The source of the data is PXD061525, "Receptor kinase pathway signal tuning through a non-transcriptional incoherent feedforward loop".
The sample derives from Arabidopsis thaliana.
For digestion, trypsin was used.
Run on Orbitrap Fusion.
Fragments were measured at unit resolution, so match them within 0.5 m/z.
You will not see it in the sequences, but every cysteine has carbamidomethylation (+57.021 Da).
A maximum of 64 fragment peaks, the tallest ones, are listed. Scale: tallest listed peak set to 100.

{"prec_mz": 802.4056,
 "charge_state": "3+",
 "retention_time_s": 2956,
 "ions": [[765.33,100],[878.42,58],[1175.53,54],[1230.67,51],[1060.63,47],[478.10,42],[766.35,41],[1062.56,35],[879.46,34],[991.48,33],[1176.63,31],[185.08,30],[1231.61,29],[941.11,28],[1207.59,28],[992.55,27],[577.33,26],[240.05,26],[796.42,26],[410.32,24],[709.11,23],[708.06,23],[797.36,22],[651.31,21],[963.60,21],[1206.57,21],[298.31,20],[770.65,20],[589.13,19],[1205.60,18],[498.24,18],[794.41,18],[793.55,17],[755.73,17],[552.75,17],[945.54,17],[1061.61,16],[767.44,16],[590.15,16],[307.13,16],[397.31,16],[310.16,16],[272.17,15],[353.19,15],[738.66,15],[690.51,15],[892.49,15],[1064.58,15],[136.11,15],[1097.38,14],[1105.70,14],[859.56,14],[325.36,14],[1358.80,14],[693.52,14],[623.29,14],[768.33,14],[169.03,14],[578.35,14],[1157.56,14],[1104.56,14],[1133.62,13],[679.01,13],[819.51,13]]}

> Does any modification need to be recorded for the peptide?
No modifications to list.

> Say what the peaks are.
ion	m/z
y2+ +CK	307.13
y4+ +GN	478.10
y5+ +V	577.33
y7+ +GM	765.33
y8+ +L	878.42
y9+ +I	991.48
y10+ +A	1062.56
y11+ +A	1133.62
y12+ +P	1230.67
y13++ +A	651.31
y14+ +G	1358.80
y16++ +ND	794.41
y18++ +PV	892.49
y19++ +P	941.11
y22++ +PSK	1097.38
b3+ +DPP	310.16
b4+ +S	397.31
b11+	1104.56
b11++	552.75
b12+ +A	1175.53
b15++ +PAA	708.06
b12-H2O+	1157.56
a2+	185.08
precursor-H2O+++	796.42
y7+ 13C	766.35
y8+ 13C	879.46
y9+ 13C	992.55
b12+ 13C	1176.63
y12+ 13C	1231.61

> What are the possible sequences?
DPPSKPPVNDGAPAAILGMVGNCK (confidence 0.99)

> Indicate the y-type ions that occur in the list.
y2, y4, y5, y7, y8, y9, y10, y11, y12, y13, y14, y16, y18, y19 and y22.

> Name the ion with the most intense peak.
m/z 765.33: y7+, the last 7 residues (GMVGNCK), charge 1+.

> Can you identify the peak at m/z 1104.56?
m/z 1104.56 is assigned as b11+, that is, the first 11 residues (DPPSKPPVNDG), charge 1+.

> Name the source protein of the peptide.
RNA-binding NOB1-like protein (NOB1, Q9FLL1), residues 16 to 39 (shared; other genes: 3).